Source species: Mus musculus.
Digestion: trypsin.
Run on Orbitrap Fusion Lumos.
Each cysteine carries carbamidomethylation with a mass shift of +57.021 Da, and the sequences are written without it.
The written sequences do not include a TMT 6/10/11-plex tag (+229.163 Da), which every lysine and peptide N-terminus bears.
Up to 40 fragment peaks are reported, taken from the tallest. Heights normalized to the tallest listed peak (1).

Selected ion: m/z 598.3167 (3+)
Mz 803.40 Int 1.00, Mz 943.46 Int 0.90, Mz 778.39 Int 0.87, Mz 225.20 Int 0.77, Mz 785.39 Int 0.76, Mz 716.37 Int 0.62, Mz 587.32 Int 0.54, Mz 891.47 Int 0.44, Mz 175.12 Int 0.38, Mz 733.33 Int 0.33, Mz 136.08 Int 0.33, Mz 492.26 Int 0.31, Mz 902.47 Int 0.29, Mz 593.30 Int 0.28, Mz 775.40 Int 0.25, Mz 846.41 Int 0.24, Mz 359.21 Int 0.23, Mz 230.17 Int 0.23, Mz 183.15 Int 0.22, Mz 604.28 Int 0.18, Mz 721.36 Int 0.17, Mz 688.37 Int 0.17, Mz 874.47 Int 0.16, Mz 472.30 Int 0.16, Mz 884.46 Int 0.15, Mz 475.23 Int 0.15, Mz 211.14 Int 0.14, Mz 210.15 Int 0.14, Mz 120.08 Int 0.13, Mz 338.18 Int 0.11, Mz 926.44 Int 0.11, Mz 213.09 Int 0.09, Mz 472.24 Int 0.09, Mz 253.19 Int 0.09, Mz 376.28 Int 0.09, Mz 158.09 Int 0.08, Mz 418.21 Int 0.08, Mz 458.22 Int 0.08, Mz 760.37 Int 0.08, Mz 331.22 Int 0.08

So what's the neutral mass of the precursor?
Neutral mass = 3 × (m/z − 1.00728) = 1791.928 Da.

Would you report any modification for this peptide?
None to report.

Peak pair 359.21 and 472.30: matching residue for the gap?
The two peaks differ by 113.09; this matches leucine or isoleucine (L/I), residue mass 113.08.

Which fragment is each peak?
175.12 = y1 +R | 338.18 = y2 +Y | 492.26 = y4 +GP | 593.30 = y5 +T | 721.36 = y6 +Q | 778.39 = y7 +G | 891.47 = y8 +L | 359.21 = b1 +E | 472.30 = b2 +L | 587.32 = b3 +D | 716.37 = b4 +E | 803.40 = b5 +S | 902.47 = b6 +V | 158.09 = y1-NH3 | 418.21 = y3-NH3 | 475.23 = y4-NH3 | 760.37 = y7-H2O | 785.39 = b5-H2O | 884.46 = b6-H2O | 331.22 = a1 | 688.37 = a4 | 775.40 = a5 | 874.47 = a6 | 136.08 = immonium Y | 230.17 = cleaved tag

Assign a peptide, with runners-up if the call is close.
ELDESVLGQTGPYR
Certainty: 99%